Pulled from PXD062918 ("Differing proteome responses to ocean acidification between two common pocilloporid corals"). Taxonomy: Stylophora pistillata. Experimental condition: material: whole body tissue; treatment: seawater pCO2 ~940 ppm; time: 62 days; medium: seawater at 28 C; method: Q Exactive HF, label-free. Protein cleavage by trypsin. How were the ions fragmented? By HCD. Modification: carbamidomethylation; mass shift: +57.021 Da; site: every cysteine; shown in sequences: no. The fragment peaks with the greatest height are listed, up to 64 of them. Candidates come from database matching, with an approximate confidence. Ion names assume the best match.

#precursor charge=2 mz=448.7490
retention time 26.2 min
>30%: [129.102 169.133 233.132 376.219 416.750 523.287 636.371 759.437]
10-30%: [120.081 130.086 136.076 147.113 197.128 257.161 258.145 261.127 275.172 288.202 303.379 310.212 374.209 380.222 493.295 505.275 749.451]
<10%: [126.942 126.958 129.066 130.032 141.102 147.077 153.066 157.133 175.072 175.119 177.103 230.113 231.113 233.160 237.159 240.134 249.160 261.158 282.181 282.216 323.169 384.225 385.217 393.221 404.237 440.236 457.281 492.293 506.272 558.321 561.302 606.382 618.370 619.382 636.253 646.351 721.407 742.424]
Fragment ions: 147.113 y1, 275.172 y2, 376.219 y3, 523.287 y4, 636.371 y5, 749.451 y6, 261.127 b2, 374.209 b3, 129.102 y1-H2O, 130.086 y1-NH3, 257.161 y2-H2O, 258.145 y2-NH3, 505.275 y4-H2O, 197.128 b2-CH4SO, 310.212 b3-CH4SO, 457.281 b4-CH4SO, 233.132 a2, 416.750 precursor-CH4SO 2+, 440.236 precursor-NH3 2+, 230.113 int. TQ, 261.158 int. LF, 120.081 imm F
ID: M[+15.9949]LLFTQK (secure)
Molecular formula: C41H69N9O11S
Error: -0.3 ppm
Cleavages seen: 6 of 6
Source protein: Spectrin alpha chain, non-erythrocytic 1 (Sptan1, A0A2B4S4N9)
Neutral mass: 895.483 Da
Order taken from the database: none